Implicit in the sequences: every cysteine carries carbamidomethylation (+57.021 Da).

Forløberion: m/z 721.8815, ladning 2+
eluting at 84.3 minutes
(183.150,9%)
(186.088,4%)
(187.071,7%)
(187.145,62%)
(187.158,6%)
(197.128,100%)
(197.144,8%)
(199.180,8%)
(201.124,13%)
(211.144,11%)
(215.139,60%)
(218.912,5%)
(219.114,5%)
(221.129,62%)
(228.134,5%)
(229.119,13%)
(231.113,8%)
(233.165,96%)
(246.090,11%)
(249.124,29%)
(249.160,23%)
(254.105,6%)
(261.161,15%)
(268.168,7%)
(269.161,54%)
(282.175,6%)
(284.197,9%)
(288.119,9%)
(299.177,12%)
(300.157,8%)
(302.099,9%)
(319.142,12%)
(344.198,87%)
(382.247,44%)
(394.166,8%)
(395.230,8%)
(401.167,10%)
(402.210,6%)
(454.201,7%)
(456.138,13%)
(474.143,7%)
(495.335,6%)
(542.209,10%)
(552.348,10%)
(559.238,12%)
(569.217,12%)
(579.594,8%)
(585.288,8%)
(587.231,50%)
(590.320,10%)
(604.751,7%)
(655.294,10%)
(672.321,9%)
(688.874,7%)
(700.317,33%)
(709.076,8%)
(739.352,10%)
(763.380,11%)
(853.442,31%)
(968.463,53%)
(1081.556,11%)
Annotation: [(197.13, "b2-H2O"), (233.17, "FI-CO internal"), (344.20, "b3-H2O"), (187.15, "a2"), (221.13, "TF-CO internal"), (215.14, "b2"), (269.16, "y2"), (968.46, "y9"), (382.25, "y3"), (853.44, "y8"), (249.12, "TF internal"), (261.16, "FI internal"), (229.12, "ID internal"), (201.12, "ID-CO internal"), (1081.56, "y10"), (552.35, "y5"), (590.32, "b5"), (401.17, "IDGD internal"), (284.20, "GIL internal"), (302.10, "GDE internal"), (300.16, "EGI internal"), (231.11, "TF-H2O internal"), (187.07, "EG internal"), (495.34, "y4")]
Assignment: ITFIDGDEGILLH - 0.99
Calculated mass: 1441.7453 Da; Error: +2.2 ppm; Explained intensity: 67%; Observed mass: 1441.748 Da; Specificity: one end was not made by the enzyme; Residues whose order the peaks leave open: I1-T2, G6-E8, L12-H13

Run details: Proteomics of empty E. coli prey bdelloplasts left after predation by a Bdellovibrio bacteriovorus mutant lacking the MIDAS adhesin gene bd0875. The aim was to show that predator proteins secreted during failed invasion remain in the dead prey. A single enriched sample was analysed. Experimental condition: organism: Escherichia coli prey with Bdellovibrio bacteriovorus predator; strain: B. bacteriovorus HD100 Δbd0875 on E. coli S17-1; material: empty bdelloplasts enriched by Percoll gradient; genotype: predator deletion of bd0875 (MIDAS adhesin). Proteins were cut into peptides with trypsin. The instrument in this experiment was Q Exactive; ions were fragmented by HCD.